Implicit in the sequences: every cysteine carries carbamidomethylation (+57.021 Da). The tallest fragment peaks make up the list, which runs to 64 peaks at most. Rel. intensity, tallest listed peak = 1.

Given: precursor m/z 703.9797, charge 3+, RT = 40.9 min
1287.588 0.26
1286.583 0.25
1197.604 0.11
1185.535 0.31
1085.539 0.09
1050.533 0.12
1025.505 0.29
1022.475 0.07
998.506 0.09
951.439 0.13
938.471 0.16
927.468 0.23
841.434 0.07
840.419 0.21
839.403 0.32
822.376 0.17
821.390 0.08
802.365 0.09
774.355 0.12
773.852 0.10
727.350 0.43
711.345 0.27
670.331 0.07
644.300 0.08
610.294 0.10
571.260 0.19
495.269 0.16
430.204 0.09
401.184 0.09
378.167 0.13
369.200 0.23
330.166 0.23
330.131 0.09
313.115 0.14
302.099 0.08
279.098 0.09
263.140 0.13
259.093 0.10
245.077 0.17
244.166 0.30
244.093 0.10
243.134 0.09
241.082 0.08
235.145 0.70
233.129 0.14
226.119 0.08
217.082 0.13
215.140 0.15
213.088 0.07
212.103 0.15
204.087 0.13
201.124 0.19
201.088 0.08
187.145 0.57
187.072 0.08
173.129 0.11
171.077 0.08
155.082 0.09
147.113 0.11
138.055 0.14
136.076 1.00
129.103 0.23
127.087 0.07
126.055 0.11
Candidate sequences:
#1 VYDEGPYTCSVQTDNHPK (0.99)
Modified residues: only the fixed ones; Chemical formula: C90H132N24O33S; Matched intensity: 54%; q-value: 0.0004; Neutral mass: 2108.917 Da; Stretches of unproven order: V1-Y2, P6-Y7, N15-H16
Peak identities:
ion	m/z
y1	147.113
y2	244.166
y4	495.269
y5	610.294
y6	711.345
y7	839.403
y8	938.471
y9	1025.505
y10	1185.535
y11	1286.583
y13++	773.852
y14++	802.365
b2	263.140
b3	378.167
y1-H2O	129.103
y7-H2O	821.390
y7-NH3	822.376
a2	235.145
int(GP-CO)	127.087
int(GP)	155.082
int(EG)	187.072
int(TD)	217.082
int(DE)	245.077
int(YD)	279.098
int(DEG)	302.099
imm. Y	136.076
y13++ M+1	774.355
y11 M+1	1287.588

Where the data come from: Recorded for this sample: organism: Mus musculus; material: brain; treatment: sialidase. The sample was digested using trypsin. Instrument: Orbitrap Fusion Lumos (fragmentation by HCD).